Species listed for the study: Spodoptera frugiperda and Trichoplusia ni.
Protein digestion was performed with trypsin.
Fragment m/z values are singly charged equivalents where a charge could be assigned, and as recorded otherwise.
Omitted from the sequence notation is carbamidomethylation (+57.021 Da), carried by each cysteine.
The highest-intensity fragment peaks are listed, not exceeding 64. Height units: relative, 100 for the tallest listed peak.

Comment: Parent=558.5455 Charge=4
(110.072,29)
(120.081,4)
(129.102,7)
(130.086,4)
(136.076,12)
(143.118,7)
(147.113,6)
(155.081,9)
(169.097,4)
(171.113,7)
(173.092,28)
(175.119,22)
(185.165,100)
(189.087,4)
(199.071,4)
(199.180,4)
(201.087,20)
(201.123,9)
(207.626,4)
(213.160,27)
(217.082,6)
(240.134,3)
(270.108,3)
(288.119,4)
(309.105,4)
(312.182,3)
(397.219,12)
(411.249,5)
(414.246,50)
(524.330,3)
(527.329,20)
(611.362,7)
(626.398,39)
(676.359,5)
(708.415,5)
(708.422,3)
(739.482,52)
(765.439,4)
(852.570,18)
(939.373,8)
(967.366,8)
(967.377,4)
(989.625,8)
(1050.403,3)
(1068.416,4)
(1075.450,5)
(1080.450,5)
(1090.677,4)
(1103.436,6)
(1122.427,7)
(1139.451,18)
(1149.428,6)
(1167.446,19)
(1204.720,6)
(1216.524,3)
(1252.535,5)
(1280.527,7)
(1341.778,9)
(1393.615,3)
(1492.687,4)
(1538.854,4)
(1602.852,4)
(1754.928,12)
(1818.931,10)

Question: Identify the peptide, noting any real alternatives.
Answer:
1) LVAESENM[+15.9949]HNTHIIVIPAAR 99%

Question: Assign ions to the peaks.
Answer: [(110.072, "imm(H)"), (143.118, "internal VA-CO"), (169.097, "internal PA"), (171.113, "internal VA"), (173.092, "internal AE-CO"), (175.119, "y1"), (185.165, "a2"), (189.087, "internal ES-CO"), (199.071, "internal ES-H2O"), (201.087, "internal AE"), (207.626, "y4(2+)"), (213.160, "b2"), (217.082, "internal ES"), (240.134, "internal PAA"), (270.108, "internal AES-H2O"), (288.119, "internal AES"), (397.219, "y4-NH3"), (414.246, "y4"), (527.329, "y5"), (626.398, "y6"), (739.482, "y7"), (852.570, "y8"), (989.625, "y9"), (1090.677, "y10"), (1204.720, "y11"), (1341.778, "y12"), (1492.687, "b13"), (1538.854, "y14-CH4SO"), (1602.852, "y14"), (1754.928, "y16-CH4SO"), (1818.931, "y16")]

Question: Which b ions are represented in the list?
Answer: b2 and b13.

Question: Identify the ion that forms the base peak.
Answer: For m/z 185.165, the assignment is a2: the first 2 residues (LV), charge 1+, minus CO.

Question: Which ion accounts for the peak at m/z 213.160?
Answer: m/z 213.160 = b2; the first 2 residues (LV), charge 1+.